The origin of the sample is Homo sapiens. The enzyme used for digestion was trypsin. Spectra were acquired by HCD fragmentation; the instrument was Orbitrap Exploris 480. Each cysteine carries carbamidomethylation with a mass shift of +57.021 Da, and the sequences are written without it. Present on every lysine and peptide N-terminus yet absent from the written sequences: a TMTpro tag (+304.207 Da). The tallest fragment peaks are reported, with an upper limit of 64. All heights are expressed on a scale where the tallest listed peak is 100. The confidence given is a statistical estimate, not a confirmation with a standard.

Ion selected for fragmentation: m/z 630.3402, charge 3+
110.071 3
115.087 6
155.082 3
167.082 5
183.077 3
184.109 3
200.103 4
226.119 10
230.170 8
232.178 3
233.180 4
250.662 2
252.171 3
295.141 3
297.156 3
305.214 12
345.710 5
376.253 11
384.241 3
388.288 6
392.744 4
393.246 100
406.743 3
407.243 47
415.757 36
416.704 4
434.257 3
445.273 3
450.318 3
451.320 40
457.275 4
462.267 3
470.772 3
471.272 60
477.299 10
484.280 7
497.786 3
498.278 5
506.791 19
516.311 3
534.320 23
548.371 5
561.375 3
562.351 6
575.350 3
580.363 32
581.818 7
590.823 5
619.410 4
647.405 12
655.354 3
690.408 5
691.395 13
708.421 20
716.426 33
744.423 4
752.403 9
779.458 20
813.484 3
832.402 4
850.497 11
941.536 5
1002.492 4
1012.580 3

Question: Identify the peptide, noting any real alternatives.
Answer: ATGLS(ph)PQAAQEK, 99%

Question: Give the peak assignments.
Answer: 451.32 [y1 +K] | 580.36 [y2 +E] | 708.42 [y3 +Q] | 779.46 [y4 +A] | 850.50 [y5 +A] | 376.25 [b1 +A] | 477.30 [b2 +T] | 534.32 [b3 +G] | 647.41 [b4 +L] | 562.35 [y2-18] | 690.41 [y3-18] | 691.40 [y3-17] | 345.71 [y3-18(2+)] | 516.31 [b3-18] | 716.43 [b5-98] | 813.48 [b6-98] | 941.54 [b7-98] | 1012.58 [b8-98] | 619.41 [a4] | 297.16 [int PQA] | 305.21 [intact tag]

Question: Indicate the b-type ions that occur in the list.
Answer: b1, b2, b3 and b4.

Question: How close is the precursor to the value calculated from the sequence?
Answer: Theory gives m/z 630.3390; the error is then +1.9 ppm.